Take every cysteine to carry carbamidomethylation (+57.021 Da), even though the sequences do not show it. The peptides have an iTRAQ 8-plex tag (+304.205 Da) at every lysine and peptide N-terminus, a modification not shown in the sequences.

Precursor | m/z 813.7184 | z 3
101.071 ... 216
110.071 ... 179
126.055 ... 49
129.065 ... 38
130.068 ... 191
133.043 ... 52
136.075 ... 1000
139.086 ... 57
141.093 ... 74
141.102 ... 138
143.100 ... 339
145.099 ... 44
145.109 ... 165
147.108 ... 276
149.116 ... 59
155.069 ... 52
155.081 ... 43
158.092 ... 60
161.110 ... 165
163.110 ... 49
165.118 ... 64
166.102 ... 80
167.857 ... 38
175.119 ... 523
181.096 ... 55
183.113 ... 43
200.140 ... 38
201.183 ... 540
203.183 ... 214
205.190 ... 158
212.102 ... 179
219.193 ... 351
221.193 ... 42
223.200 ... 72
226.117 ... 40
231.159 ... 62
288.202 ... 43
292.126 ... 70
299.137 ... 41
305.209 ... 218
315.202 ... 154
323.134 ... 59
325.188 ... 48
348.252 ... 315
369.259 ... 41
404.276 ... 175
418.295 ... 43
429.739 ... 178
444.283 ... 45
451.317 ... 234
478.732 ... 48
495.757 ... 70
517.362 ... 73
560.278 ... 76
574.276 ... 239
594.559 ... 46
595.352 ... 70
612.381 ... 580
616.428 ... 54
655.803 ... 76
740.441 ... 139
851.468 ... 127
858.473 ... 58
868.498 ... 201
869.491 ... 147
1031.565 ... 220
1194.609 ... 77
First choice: RVS[+79.9663]GGDCEYYQQPNLLR
ID confidence: secure
Theoretical neutral mass: 2438.1357 Da
Share of listed intensity explained: 45%
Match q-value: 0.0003
Protein: Uncharacterized protein (Dmel\CG44434, A0A0C4DHF7)
Location: 70-86
Species: Drosophila melanogaster
Precursor neutral mass: 2438.133 Da
Residues whose order the peaks leave open: V2-D6, C7-E8, P13-L15
Fragment assignments:
ion	m/z
imm Y	136.075
y5	612.381
y1	175.119
b8-H3PO4²⁺	574.276
y8	1031.565
whole tag	305.209
imm Q	101.071
y7	868.498
b6-H3PO4²⁺	429.739
b3-H3PO4²⁺	315.202
y6	740.441
y7-NH3	851.468
y9	1194.609
b9-H3PO4²⁺	655.803
y5-NH3	595.352
b1²⁺	231.159
y1-NH3	158.092
b6-H3PO4	858.473
imm C(cam)	133.043
b6²⁺	478.732
internal-PNL	325.188
y2	288.202

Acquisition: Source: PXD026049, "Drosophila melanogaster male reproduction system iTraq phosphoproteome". In terms of species, the sample is from Drosophila melanogaster. Experimental condition: material: male reproductive system (testis, accessory gland, ejaculatory duct, ejaculatory bulb); extract: TiO2 phosphopeptide enrichment; mixed conditions: Wolbachia wMel-infected and uninfected males, 3 replicates each. The protein sample was treated with trypsin for digestion. Fragment spectra were generated by HCD and measured on Q Exactive HF.